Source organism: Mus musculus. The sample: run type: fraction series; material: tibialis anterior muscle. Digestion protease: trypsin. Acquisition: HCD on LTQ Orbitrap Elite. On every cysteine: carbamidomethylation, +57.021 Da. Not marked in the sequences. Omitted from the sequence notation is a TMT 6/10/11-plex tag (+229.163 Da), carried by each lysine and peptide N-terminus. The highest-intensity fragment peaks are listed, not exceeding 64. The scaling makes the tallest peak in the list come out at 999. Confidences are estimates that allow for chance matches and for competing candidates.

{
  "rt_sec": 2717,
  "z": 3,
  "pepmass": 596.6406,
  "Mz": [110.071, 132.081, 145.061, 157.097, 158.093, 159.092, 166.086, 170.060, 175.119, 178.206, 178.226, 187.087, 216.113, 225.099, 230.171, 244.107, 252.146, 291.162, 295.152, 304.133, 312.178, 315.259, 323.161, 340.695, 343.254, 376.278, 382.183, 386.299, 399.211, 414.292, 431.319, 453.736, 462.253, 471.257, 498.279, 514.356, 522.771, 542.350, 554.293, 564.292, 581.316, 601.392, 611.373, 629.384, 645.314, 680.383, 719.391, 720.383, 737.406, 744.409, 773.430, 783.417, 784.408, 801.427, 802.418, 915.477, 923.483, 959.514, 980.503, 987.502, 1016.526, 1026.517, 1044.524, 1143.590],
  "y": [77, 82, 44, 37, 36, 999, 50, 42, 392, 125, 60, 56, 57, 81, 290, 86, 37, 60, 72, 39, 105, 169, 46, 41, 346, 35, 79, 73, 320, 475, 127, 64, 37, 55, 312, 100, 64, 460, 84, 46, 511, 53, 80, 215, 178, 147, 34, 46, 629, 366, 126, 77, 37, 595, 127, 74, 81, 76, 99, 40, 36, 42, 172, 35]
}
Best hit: LAQSN[Deamidated]GWGVM[Oxidation]VSHR (99%)
Formula: C74[13C]4H123N22[15N]O23S; Precursor error: +0.7 ppm; Intensity explained: 86%; Bonds covered: 13 of 13; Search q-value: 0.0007; Stretches of unproven order: none
Fragment assignments: 175.119: y(1), 312.178: y(2), 399.211: y(3), 498.279: y(4), 645.314: y(5), 323.161: y(5)²⁺, 343.254: b(1), 414.292: b(2), 542.350: b(3), 629.384: b(4), 744.409: b(5), 801.427: b(6), 987.502: b(7), 1044.524: b(8), 1143.590: b(9), 158.093: y(1)-NH3, 295.152: y(2)-NH3, 382.183: y(3)-NH3, 581.316: y(5)-CH4SO, 291.162: y(5)-CH4SO²⁺, 680.383: y(6)-CH4SO, 737.406: y(7)-CH4SO, 923.483: y(8)-CH4SO, 980.503: y(9)-CH4SO, 611.373: b(4)-H2O, 783.417: b(6)-H2O, 784.408: b(6)-NH3, 1026.517: b(8)-H2O, 315.259: a(1), 386.299: a(2), 514.356: a(3), 601.392: a(4), 773.430: a(6), 959.514: a(7), 157.097: internal GV, 216.113: internal GW-CO, 225.099: internal SH, 244.107: internal GW, 304.133: internal GVM[Oxidation], 110.071: imm. H, 159.092: imm. W, 230.171: whole tag